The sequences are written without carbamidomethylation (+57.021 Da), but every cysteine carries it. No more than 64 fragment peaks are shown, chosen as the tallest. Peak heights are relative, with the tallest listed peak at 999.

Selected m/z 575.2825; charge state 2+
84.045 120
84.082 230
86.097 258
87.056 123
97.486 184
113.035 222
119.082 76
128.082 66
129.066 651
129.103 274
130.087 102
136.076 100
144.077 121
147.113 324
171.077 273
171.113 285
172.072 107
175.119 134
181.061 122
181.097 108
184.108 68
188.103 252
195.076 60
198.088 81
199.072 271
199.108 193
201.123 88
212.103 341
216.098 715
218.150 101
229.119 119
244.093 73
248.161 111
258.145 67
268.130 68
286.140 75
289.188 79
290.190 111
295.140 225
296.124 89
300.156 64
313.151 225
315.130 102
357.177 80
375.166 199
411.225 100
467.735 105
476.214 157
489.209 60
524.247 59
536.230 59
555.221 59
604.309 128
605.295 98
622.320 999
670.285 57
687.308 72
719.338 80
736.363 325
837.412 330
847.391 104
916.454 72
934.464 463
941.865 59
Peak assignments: [(147.113, "y1 +K"), (248.161, "y2 +T"), (411.225, "y3 +Y"), (622.320, "y5 +PN"), (736.363, "y6 +N"), (837.412, "y7 +T"), (934.464, "y8 +P"), (467.735, "y8++"), (216.098, "b2 +TN"), (313.151, "b3 +P"), (129.103, "y1-H2O"), (130.087, "y1-NH3"), (604.309, "y5-H2O"), (605.295, "y5-NH3"), (719.338, "y6-NH3"), (916.454, "y8-H2O"), (198.088, "b2-H2O"), (199.072, "b2-NH3"), (295.140, "b3-H2O"), (296.124, "b3-NH3"), (188.103, "a2"), (171.113, "int. PT-CO"), (181.097, "int. PT-H2O"), (184.108, "int. NP-CO"), (199.108, "int. PT"), (212.103, "int. NP"), (375.166, "int. PNY"), (476.214, "int. PNYT"), (489.209, "int. NPNY"), (524.247, "int. PTNPN"), (687.308, "int. PTNPNY"), (84.082, "imm(K-NH3)"), (87.056, "imm(N)"), (136.076, "imm(Y)")]
Putative IDs:
- TNPTNPNYTK, probability 0.99
Mods: none
Elemental formula: C49H76N14O18
Calculated monoisotopic mass: 1148.5462 Da
Mass error: +3.7 ppm
Explained intensity: 66%
Bonds covered: 7 of 9
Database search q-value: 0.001
Termini: one end was not made by the enzyme

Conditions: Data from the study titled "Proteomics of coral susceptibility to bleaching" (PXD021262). The sample: organism: Montipora capitata; material: coral tissue and skeletal matrix. Digestion enzyme: trypsin. Mass spectrometer: Q Exactive. Fragmentation method: HCD.